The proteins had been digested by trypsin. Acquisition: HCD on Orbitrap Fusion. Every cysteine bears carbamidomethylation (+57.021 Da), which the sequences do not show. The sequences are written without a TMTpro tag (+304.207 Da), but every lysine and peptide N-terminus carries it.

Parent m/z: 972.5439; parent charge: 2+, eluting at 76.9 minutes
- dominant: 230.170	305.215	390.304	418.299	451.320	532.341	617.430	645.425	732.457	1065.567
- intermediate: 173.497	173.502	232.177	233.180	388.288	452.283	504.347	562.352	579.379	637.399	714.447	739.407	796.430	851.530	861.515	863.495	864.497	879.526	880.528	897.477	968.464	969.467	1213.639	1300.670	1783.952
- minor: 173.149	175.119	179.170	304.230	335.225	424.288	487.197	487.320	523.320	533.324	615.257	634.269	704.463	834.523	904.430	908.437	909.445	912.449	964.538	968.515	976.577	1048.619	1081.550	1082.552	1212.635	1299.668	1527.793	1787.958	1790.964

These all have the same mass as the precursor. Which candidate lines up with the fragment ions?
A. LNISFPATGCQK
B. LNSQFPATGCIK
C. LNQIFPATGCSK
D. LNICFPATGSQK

A; LNISFPATGCQK. A count of matched b and y ions gives 15 for A, 3 for B, 3 for C and 6 for D.

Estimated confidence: near certain
Marked peaks:
- tag ion, 305.215
- a1, 390.304
- b1, 418.299
- y1, 451.320
- internal-PATGC, 487.197
- a2, 504.347
- b2, 532.341
- y2-17, 562.352
- y2, 579.379
- internal-PATGCQ, 615.257
- a3, 617.430
- b3, 645.425
- a4, 704.463
- b4-18, 714.447
- b4, 732.457
- y3, 739.407
- y4, 796.430
- a5, 851.530
- b5-18, 861.515
- b5, 879.526
- b5 isotope, 880.528
- y5, 897.477
- y6, 968.515
- b6, 976.577
- y7, 1065.567
- y8, 1212.635
- y9, 1299.668